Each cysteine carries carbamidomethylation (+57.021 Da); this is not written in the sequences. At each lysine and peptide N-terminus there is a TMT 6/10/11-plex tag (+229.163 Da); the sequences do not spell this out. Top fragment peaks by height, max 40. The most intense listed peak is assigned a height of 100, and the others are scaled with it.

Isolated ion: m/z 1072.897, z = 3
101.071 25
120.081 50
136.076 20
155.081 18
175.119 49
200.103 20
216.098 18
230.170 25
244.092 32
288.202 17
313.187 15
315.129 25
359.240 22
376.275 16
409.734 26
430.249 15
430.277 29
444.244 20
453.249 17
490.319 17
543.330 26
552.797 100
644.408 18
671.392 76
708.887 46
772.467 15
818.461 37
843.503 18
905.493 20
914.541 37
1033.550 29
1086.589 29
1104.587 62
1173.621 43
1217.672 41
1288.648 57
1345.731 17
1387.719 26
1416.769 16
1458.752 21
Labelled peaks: {"y1 +R": 175.119, "y2 +L": 288.202, "y3 +A": 359.240, "y4 +A": 430.277, "y6 +TL": 644.408, "y7 +Q": 772.467, "y8 +A": 843.503, "y9 +A": 914.541, "y11 +GD": 1086.589, "y12 +S": 1173.621, "y13 +D": 1288.648, "y14 +V": 1387.719, "y15 +A": 1458.752, "b2 +EA": 430.249, "b3 +L": 543.330, "b4 +Q": 671.392, "b5 +F": 818.461, "b6 +S": 905.493, "b7 +Q": 1033.550, "b8 +A": 1104.587, "b9 +I": 1217.672, "b10 +Q": 1345.731, "b11 +A": 1416.769, "internal-QA": 200.103, "internal-SQ": 216.098, "internal-NE": 244.092, "internal-ALQ": 313.187, "internal-NEA": 315.129, "imm. Q": 101.071, "imm. F": 120.081, "whole tag": 230.170}
Assignment: EALQFSQAIQAVNEAVDSGDAAQTLAALR (99%)
Chemical formula: C135[13C]4H227N38[15N]O48; Calculated monoisotopic mass: 3215.6625 Da; Intensity explained: 77%; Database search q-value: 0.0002; Protein: IQ motif containing GTPase activating protein 1 (IQGAP1, A0A669CAF0); Residues: 587-615; Taxon: Oreochromis niloticus; Stretches of unproven order: E1-A2, V12-E14, G19-D20, T24-L25

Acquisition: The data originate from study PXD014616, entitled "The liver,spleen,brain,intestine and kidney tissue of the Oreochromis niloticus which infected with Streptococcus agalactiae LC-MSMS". The specimen is from Oreochromis niloticus niloticus. The sample: fraction: 10. The peptides result from digestion with trypsin. Peptides were fragmented with HCD and the spectra were recorded on Q Exactive.